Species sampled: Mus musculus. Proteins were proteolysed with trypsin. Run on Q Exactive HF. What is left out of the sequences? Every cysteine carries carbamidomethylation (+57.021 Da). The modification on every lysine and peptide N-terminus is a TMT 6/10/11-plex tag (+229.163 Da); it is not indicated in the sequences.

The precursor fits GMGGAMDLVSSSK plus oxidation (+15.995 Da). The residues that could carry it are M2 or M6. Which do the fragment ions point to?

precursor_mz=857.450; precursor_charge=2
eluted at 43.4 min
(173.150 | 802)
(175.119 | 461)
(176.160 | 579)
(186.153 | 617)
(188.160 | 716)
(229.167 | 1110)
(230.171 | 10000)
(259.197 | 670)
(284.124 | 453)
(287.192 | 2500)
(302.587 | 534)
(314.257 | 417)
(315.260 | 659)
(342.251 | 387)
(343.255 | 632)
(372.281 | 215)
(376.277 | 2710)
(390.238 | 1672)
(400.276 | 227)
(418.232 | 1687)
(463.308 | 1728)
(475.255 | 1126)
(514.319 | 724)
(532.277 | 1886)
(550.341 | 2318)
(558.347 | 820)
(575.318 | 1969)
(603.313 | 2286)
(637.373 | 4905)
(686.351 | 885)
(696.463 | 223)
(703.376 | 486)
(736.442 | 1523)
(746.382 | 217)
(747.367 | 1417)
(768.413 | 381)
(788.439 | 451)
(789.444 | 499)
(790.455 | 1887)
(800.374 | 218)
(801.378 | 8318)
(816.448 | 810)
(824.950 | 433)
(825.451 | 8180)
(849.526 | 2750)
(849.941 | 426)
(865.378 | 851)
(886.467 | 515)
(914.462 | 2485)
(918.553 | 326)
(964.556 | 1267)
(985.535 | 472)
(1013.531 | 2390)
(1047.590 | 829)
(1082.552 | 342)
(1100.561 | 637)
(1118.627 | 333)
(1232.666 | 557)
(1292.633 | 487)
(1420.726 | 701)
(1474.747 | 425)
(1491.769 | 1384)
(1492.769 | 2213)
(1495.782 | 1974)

Supporting ion data: b2 at 418.232, b3 at 475.255 and b4 at 532.277. Fit: M6, not M2. The residue carrying it is M6: GMGGAM(+15.99)DLVSSSK.

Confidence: firm
Fragment assignments:
- whole tag, 230.171
- a1, 259.197
- b1, 287.192
- y1, 376.277
- a2, 390.238
- b2, 418.232
- y2, 463.308
- b3, 475.255
- b4, 532.277
- y3, 550.341
- a5, 575.318
- b5, 603.313
- y4, 637.373
- b6-CH4SO, 686.351
- y5, 736.442
- b7-CH4SO, 801.378
- parent-CH4SO^2+, 825.451
- y6, 849.526
- b7, 865.378
- b8-CH4SO, 914.462
- y7, 964.556
- b9-CH4SO, 1013.531
- y8-CH4SO, 1047.590
- b10-CH4SO, 1100.561
- y9-CH4SO, 1118.627
- y11-CH4SO, 1232.666